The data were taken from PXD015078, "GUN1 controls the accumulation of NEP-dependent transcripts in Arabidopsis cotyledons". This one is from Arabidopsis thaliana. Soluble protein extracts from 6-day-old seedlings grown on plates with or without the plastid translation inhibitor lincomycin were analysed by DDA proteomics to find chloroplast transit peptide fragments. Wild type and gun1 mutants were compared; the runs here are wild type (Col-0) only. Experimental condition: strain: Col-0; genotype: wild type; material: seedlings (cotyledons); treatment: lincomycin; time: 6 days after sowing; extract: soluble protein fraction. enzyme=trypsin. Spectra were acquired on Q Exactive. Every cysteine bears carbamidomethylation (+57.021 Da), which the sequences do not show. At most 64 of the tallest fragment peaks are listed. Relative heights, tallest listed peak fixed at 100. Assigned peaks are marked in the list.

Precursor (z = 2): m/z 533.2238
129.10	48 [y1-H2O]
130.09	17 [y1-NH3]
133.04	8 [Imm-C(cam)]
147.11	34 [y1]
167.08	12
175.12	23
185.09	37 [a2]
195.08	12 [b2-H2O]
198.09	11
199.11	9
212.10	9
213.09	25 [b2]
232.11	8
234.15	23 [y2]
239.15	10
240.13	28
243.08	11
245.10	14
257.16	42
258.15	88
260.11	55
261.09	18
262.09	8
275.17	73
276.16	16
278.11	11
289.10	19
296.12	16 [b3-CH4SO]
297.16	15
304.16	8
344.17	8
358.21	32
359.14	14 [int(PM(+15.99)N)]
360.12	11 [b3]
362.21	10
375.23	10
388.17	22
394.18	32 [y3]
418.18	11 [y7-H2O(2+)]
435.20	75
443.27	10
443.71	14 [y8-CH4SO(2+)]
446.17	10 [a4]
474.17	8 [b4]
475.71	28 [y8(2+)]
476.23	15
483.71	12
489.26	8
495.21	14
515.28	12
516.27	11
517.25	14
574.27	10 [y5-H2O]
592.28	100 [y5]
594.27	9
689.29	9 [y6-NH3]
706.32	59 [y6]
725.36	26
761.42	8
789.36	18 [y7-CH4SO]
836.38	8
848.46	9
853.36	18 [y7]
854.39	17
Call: DPM(+15.99)NPTCSK
Probability: 0.99
Monoisotopic mass: 1064.4267 Da
Explained intensity: 41%
Cleavages seen: 7 of 8
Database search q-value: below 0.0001
Precursor neutral mass: 1064.433 Da